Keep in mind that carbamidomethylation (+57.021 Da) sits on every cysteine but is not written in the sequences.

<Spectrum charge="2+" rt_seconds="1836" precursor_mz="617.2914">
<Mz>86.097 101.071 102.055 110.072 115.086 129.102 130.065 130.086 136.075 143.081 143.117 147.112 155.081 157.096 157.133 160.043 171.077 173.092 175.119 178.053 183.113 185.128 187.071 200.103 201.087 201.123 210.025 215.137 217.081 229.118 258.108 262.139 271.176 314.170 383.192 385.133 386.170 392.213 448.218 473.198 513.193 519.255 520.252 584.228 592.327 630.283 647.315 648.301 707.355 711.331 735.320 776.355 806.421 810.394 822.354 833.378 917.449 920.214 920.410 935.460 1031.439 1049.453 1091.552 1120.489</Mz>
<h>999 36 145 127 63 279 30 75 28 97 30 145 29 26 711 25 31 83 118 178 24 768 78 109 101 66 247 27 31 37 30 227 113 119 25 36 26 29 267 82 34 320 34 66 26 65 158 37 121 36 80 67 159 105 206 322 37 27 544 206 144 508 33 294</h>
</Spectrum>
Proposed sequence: LAESGEQAWDK
Assignment confidence: 99%
Calculated monoisotopic mass: 1232.5673 Da
Intensity explained: 71%
Backbone bonds with an ion: 10 of 10
Order not fixed by the main ion series: none
Peak annotations: Imm-L/I (86.097), Imm-Q (101.071), Imm-E (102.055), y1-H2O (129.102), y1-NH3 (130.086), y1 (147.112), a2 (157.133), internal-AE-CO (173.092), b2 (185.128), internal-GE (187.071), internal-QA (200.103), internal-AE (201.087), internal-ES (217.081), internal-EQ (258.108), y2 (262.139), b3 (314.170), b4-H2O (383.192), y3 (448.218), y4 (519.255), y5-NH3 (630.283), y5 (647.315), y6 (776.355), y7 (833.378), y8 (920.410), y9-H2O (1031.439), y9 (1049.453), y10 (1120.489)

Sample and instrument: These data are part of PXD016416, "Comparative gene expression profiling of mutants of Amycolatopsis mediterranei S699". Organism: Amycolatopsis mediterranei S699. Conditions of this sample: material: cells. Enzyme: trypsin. Instrument | Q Exactive.